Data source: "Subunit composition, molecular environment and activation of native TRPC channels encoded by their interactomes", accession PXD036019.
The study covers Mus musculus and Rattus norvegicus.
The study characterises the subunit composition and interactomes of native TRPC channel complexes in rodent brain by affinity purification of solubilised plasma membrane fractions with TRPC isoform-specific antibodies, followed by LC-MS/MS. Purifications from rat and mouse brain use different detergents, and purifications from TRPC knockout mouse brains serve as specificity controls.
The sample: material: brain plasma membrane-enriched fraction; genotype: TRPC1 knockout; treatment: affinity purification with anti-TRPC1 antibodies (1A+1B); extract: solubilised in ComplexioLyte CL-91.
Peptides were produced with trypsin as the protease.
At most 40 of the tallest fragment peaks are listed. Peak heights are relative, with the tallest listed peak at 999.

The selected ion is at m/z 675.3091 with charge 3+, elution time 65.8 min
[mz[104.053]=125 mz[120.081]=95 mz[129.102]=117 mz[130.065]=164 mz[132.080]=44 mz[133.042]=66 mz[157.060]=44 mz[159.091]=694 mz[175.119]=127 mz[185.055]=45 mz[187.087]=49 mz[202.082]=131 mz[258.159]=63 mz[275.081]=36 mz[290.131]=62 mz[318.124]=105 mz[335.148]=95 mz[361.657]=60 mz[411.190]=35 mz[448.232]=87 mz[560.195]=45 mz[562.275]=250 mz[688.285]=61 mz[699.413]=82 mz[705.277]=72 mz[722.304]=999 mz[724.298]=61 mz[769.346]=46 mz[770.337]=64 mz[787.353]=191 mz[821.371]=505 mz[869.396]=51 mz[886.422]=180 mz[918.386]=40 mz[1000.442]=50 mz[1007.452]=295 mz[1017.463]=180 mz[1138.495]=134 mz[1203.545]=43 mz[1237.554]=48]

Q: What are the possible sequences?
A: SNNEDKVVMWVC[+57.0215]NLC[+57.0215]R [firm]

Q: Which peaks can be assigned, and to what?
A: 175.119 y1, 335.148 y2, 448.232 y3, 562.275 y4, 722.304 y5, 361.657 y5^2, 821.371 y6, 411.190 y6^2, 1007.452 y7, 1138.495 y8, 1237.554 y9, 202.082 b2, 560.195 b5, 688.285 b6, 787.353 b7, 886.422 b8, 1017.463 b9, 1203.545 b10, 318.124 y2-17, 705.277 y5-17, 185.055 b2-17, 769.346 b7-18, 770.337 b7-17, 869.396 b8-17, 1000.442 b9-17, 275.081 C[+57.0215]N internal, 104.053 Imm-M, 133.042 Imm-C(cam), 159.091 Imm-W

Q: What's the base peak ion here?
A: The annotation at m/z 722.304 is y5, which stands for the last 5 residues (CNLCR), charge 1+.

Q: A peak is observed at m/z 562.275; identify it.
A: The annotation at m/z 562.275 is y4, which stands for the last 4 residues (NLCR), charge 1+.

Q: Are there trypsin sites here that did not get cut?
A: Number missed: 1, directly after K6.

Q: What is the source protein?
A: Regulating synaptic membrane exocytosis protein 1 (Rims1, Q99NE5, Mus musculus), residues 174 to 189; the same sequence is also encoded elsewhere (other genes: 2).